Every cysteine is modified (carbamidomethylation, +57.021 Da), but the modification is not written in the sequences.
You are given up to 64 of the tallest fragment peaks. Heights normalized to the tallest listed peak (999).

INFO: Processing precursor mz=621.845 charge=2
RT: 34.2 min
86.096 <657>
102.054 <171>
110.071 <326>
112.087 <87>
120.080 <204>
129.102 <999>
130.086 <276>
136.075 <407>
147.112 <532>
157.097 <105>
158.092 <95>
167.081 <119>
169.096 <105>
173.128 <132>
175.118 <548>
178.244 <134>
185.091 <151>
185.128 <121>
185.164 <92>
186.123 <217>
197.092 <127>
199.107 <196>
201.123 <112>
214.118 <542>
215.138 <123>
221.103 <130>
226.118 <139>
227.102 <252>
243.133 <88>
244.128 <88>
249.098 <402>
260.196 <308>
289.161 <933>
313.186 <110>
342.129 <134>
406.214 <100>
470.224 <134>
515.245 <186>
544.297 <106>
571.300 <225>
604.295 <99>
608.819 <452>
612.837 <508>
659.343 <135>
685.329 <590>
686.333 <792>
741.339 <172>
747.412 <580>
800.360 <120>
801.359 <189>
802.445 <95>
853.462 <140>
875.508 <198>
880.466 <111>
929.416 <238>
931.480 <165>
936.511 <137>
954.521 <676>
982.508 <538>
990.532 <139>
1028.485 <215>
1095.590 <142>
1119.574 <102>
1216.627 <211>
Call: (+42.01)-LRELAITDNR (75%)
Assigned peaks: 86.096 immonium L/I; 102.054 immonium E; 112.087 immonium R-NH3; 158.092 y1-NH3; 175.118 y1; 289.161 y2; 313.186 b5++; 544.297 y9++; 612.837 prec-H2O++; 802.445 y7; 931.480 y8; 936.511 b8-H2O; 954.521 b8

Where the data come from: The sample material stems from Prevotella intermedia ATCC 25611 = DSM 20706. Conditions of this sample: strain: ATCC 25611; medium: brain-heart infusion and tryptic soy broth with hemin, vitamin K and cysteine; time: 24 h growth. Digestion protease: trypsin. Instrument used: Orbitrap Fusion Lumos.